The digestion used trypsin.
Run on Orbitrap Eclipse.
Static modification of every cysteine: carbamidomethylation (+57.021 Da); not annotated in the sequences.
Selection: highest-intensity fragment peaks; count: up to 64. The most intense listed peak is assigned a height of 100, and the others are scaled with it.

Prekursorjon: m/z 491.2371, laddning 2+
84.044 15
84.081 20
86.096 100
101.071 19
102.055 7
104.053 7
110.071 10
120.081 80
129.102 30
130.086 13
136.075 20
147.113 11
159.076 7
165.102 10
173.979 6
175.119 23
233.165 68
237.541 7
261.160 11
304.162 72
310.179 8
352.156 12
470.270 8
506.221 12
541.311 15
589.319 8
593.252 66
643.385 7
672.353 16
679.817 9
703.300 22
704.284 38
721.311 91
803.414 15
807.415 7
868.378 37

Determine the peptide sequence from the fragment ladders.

A precursor at m/z 491.2371 with charge 2+ means a neutral mass of 980.460 Da.

y ions in order from the C-terminus, measured from water plus a proton (19.018):
y1 175.119: +156.101 = R
y2 304.162: +129.043 = E
y4 506.221: +202.059 = a gap that may be A + M, or D + S (this step gives no order)
y5 593.252: +87.031 = S
y6 721.311: +128.059 = Q
y7 868.378: +147.067 = F
Step from the final y ion to the whole peptide (MH+): 113.09 = L/I

These steps get as far as LFQS[202.059]ER, leaving the gaps open. Any L could be I.

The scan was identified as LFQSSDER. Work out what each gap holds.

- SD: calculated 202.059, observed 202.059
The peptide's calculated mass is 980.456 Da.

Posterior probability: 0.99
What each peak is: 175.119 [y1], 304.162 [y2], 506.221 [y4], 593.252 [y5], 721.311 [y6], 868.378 [y7], 261.160 [b2], 703.300 [y6-18], 704.284 [y6-17], 352.156 [y6-18(2+)], 233.165 [a2], 84.044 [Imm-E-18], 86.096 [Imm-L/I], 101.071 [Imm-Q], 102.055 [Imm-E], 120.081 [Imm-F]